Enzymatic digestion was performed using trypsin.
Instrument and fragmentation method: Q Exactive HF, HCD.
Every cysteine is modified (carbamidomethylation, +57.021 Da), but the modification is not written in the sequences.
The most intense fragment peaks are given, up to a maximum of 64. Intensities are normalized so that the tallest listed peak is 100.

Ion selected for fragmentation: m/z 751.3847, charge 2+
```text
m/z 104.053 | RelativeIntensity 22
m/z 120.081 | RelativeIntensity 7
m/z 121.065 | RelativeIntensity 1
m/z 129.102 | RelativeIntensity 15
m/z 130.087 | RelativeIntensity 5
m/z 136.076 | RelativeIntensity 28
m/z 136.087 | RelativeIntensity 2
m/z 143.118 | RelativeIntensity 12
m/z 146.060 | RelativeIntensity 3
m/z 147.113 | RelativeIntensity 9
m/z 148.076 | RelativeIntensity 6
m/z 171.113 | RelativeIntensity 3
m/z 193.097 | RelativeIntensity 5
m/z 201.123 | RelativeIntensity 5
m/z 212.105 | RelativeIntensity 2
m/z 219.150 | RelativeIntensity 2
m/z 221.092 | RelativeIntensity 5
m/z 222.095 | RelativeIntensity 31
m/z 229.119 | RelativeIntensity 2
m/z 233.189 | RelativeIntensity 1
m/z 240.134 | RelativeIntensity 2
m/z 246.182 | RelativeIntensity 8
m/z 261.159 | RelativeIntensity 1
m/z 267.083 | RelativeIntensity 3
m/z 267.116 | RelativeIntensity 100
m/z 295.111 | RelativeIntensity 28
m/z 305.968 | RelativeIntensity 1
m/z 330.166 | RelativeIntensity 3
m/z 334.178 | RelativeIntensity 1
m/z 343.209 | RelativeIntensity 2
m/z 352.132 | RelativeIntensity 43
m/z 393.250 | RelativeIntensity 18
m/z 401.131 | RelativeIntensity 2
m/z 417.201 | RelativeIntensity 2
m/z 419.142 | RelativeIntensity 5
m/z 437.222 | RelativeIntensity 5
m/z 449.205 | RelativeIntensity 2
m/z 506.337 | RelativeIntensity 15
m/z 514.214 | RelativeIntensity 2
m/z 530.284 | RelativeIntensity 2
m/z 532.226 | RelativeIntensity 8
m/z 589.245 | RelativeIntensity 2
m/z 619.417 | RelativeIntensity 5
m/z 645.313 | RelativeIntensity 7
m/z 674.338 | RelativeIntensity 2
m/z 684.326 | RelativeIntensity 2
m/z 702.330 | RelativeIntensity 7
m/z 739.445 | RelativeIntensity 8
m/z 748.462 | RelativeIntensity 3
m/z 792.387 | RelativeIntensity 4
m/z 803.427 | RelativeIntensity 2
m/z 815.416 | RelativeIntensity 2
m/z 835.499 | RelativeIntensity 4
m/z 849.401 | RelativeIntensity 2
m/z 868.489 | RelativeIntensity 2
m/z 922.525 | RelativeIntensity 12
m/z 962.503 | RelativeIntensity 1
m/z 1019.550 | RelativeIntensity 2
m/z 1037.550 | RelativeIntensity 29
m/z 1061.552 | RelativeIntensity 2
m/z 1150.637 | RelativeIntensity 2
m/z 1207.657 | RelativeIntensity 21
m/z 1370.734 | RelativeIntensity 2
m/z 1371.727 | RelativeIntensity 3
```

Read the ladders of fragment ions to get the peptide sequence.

Since the precursor at m/z 751.3847 has charge 2+, its neutral mass is 1500.755 Da.

Take water plus a proton (19.018) as the start and read the y series from the C-terminus:
y1 147.113: +128.095 = K
y2 246.182: +99.069 = V
y3 393.250: +147.068 = F
y4 506.337: +113.087 = L/I
y5 619.417: +113.080 = L/I
y6 748.462: +129.045 = E
y7 835.499: +87.037 = S
y8 922.525: +87.026 = S
y9 1037.550: +115.025 = D
y10 1150.637: +113.087 = L/I
y11 1207.657: +57.020 = G
y12 1370.734: +163.077 = Y
What is left from the last y ion to MH+: 131.03 = M

b ions, from the N-terminus, starting at a proton (1.007):
b2 295.111: +294.104 = possibly F + M(+15.99), or M + Y (order not shown)
b3 352.132: +57.021 = G

Peptide: MYGIDSSEILFVK | calculated mass: 1500.753 Da. The steps do not tell L from I, so the letters chosen there are not shown by the ladders.

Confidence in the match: 99%
Ion assignments:
m/z 267.12: a2
m/z 352.13: b3
m/z 1037.55: y9
m/z 136.08: immonium Y
m/z 295.11: b2
m/z 104.05: immonium M
m/z 1207.66: y11
m/z 393.25: y3
m/z 129.10: y1-H2O
m/z 506.34: y4
m/z 922.53: y8
m/z 143.12: internal-GI-CO
m/z 147.11: y1
m/z 246.18: y2
m/z 120.08: immonium F
m/z 419.14: internal-DSSE
m/z 201.12: internal-ID-CO
m/z 221.09: internal-YG
m/z 193.10: internal-YG-CO
m/z 130.09: y1-NH3
m/z 619.42: y5
m/z 835.50: y7
m/z 171.11: internal-GI
m/z 748.46: y6
m/z 330.17: internal-SEI
m/z 417.20: internal-SSEI
m/z 449.21: internal-YGID
m/z 1150.64: y10
m/z 229.12: internal-ID
m/z 1019.55: y9-H2O
m/z 1370.73: y12
m/z 334.18: internal-YGI
m/z 261.16: internal-LF